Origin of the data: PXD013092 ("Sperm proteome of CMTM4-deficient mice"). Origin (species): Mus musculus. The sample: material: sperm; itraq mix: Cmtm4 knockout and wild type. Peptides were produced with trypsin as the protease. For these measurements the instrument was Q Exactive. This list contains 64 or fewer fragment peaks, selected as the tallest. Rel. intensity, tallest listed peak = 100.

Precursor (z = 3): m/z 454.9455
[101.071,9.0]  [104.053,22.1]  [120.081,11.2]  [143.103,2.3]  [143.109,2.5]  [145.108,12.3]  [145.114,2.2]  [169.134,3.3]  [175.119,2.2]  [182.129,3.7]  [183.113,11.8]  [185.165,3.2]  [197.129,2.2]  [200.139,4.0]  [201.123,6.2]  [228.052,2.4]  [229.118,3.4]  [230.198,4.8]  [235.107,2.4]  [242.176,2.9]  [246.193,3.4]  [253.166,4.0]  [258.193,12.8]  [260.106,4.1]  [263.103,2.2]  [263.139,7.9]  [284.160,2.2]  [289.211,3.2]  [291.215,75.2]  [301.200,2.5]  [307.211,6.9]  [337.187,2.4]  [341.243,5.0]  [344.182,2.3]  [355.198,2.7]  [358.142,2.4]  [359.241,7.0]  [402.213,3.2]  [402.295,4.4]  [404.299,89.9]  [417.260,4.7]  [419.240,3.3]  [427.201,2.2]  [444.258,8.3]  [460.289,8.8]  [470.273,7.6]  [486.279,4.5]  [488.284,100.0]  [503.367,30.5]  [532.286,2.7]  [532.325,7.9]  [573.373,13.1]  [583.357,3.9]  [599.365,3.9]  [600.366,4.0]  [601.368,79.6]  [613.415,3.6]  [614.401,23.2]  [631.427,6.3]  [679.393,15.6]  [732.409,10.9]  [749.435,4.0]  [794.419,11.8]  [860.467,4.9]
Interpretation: (itraq4)-ITELMQVLK(itraq4) 0.99
Chemical formula: C56[13C]6H111N13[15N]2O16S
Calculated monoisotopic mass: 1361.8196 Da
Error: -3.6 ppm
Matched intensity: 74%
Cleavages seen: 8 of 8
Protein match: ATP-binding cassette sub-family D member 3 (Abcd3, P55096)
Position in protein: 391-399
Precursor neutral mass: 1361.815 Da
Stretches of unproven order: none
Explained peaks: Imm-Q = 101.071 | Imm-M = 104.053 | tag ion = 145.108 | a1 = 230.198 | b1 = 258.193 | int. MQ = 260.106 | y1 = 291.215 | int. TEL = 344.182 | b2 = 359.241 | y2 = 404.299 | a3 = 460.289 | b3-H2O = 470.273 | b3 = 488.284 | y3 = 503.367 | a4 = 573.373 | b4-H2O = 583.357 | b4 = 601.368 | y4-H2O = 613.415 | y4-NH3 = 614.401 | y4 = 631.427 | b5 = 732.409 | b6 = 860.467